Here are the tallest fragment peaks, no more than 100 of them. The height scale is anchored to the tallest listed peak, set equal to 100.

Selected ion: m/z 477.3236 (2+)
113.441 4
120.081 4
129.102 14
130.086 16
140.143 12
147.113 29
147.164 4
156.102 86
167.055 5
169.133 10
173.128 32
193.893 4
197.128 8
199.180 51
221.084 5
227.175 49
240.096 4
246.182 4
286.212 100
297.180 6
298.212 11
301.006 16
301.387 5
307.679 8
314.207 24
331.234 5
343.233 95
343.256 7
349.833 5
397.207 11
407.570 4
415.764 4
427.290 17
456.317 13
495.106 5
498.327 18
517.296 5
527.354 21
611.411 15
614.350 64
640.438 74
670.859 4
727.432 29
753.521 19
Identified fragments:
a2: 286.21
y3: 343.23
y6: 640.44
internal LL-28: 199.18
internal LL: 227.18
a1: 173.13
y1: 147.11
b2: 314.21
y5: 527.35
y7: 753.52
b4: 498.33
b3: 427.29
y1-17: 130.09
b5: 611.41
y1-18: 129.10
y4: 456.32
internal LLA: 298.21
internal PV-28: 169.13
internal PV: 197.13
b2-17: 297.18
y2: 246.18
Shortlist:
1. K[Lactyl]LLAIPVK (prob. 90%)
Mods: lactylation on K1
Chemical formula: C46H84N10O11
Calculated monoisotopic mass: 952.6321 Da
Intensity explained: 68%
Bond coverage: 7 of 7
Protein: Insulin-degrading enzyme (LOC113210134, A0A6J1SSA9)
Protein positions: 293-300
Measured neutral mass: 952.633 Da
Residues the ladder does not order: none

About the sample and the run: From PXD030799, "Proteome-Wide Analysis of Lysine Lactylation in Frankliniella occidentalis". The origin of the sample is Frankliniella sp. BIOUG14947-G11. Whole thrips ground in liquid nitrogen, urea lysis, TCA precipitation, trypsin digestion, anti-L-lactyllysine antibody immunoaffinity enrichment; nanoLC reversed-phase C18, 60 min gradient, Orbitrap data-dependent MS/MS (HCD). Sample details: material: whole insect; extract: anti-lactyllysine immunoaffinity enrichment. Cleavage enzyme: trypsin. Run on Q Exactive HF, fragmented with HCD.